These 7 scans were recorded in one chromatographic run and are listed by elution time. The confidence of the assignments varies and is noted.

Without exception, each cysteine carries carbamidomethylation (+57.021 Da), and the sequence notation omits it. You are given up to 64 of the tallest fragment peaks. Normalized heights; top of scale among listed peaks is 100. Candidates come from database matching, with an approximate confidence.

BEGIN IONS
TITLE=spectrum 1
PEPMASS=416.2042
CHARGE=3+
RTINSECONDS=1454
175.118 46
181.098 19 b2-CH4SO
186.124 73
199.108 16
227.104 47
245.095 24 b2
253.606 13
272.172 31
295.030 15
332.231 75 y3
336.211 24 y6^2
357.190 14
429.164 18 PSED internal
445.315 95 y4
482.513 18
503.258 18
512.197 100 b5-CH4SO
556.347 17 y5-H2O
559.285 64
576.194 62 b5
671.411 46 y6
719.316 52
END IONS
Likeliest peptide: M[Oxidation]PSEDPELGKK (90%)

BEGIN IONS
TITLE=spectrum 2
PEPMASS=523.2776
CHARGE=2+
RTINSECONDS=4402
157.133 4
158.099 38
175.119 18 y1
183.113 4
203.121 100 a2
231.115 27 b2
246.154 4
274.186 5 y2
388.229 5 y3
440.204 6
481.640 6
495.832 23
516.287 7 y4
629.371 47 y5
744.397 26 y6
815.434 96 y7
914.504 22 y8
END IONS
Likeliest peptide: MVADLQNVR (99%)

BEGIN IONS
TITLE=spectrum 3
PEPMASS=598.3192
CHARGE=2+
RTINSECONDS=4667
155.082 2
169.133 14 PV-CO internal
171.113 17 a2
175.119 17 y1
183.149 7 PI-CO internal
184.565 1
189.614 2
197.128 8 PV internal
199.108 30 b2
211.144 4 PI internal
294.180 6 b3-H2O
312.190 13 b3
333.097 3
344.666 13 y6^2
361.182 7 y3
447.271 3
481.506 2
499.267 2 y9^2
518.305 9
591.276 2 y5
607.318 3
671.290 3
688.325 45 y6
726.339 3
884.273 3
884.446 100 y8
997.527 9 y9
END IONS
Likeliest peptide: TPIPVPTEADR (99%)

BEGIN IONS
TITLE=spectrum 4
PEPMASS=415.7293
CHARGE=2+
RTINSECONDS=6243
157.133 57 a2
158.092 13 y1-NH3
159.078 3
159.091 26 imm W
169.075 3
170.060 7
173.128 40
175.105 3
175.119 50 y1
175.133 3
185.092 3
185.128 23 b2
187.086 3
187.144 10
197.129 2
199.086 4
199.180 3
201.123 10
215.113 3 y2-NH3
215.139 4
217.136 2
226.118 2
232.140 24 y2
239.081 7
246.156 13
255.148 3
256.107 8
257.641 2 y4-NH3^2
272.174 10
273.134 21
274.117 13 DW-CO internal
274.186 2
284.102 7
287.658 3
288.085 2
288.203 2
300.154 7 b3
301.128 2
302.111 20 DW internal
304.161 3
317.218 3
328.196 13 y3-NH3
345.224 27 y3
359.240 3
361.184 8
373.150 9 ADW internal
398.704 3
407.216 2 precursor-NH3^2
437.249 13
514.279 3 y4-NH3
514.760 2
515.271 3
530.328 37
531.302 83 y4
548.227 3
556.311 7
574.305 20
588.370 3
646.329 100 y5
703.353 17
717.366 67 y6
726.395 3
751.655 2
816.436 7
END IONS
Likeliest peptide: LADWLGR (99%)
Probable second peptide in the scan: SLETIEHYVR, charge 3, m/z 416.22; its peaks: 201.123 is b2; 274.186 is y2; 437.249 is y3; 574.305 is y4; 703.353 is y5; 816.436 is y6

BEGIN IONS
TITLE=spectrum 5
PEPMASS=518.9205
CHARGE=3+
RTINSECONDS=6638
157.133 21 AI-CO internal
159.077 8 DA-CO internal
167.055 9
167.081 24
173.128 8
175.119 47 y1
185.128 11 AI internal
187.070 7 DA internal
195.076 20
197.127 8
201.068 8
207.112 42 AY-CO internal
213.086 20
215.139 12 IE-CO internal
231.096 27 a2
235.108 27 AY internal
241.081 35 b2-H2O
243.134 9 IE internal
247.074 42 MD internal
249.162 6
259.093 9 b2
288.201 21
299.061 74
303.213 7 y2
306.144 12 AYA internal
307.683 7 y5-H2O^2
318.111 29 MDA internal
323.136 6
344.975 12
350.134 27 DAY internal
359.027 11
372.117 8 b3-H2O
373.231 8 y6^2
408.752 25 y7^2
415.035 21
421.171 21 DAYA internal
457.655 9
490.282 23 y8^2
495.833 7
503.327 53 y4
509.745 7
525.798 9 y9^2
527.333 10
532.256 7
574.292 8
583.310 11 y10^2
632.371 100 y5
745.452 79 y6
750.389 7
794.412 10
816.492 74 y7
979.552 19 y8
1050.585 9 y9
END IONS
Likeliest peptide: EEMDAYAIESLKR (99%)

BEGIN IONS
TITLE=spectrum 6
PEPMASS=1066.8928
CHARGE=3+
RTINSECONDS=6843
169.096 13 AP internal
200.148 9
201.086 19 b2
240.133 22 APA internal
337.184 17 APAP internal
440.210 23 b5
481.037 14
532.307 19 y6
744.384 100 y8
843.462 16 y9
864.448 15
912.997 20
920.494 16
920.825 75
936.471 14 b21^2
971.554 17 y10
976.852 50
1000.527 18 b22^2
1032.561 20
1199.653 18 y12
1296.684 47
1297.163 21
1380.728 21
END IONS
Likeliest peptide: AEAPAPAPSESKPAAPAAASVQDIKVPDIGSAGK (60%)

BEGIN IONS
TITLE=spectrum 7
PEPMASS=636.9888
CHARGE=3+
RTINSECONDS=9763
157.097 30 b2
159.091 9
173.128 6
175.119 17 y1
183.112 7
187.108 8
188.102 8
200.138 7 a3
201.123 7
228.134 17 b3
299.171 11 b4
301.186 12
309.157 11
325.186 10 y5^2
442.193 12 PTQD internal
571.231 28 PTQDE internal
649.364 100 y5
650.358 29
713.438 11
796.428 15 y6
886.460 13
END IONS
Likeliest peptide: GVAAMLPTQDEFPYTIR (90%)

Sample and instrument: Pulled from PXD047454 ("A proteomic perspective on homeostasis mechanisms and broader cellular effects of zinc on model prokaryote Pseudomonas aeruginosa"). The sample was taken from Pseudomonas aeruginosa PAO1. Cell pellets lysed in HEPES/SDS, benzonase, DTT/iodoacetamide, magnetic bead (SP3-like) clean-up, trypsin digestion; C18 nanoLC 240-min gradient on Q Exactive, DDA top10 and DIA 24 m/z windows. Sample conditions: material: cells; medium: M9 minimal medium; time: 16 h (mid-log phase). Digestion of the proteins employed trypsin. Instrument used: Q Exactive.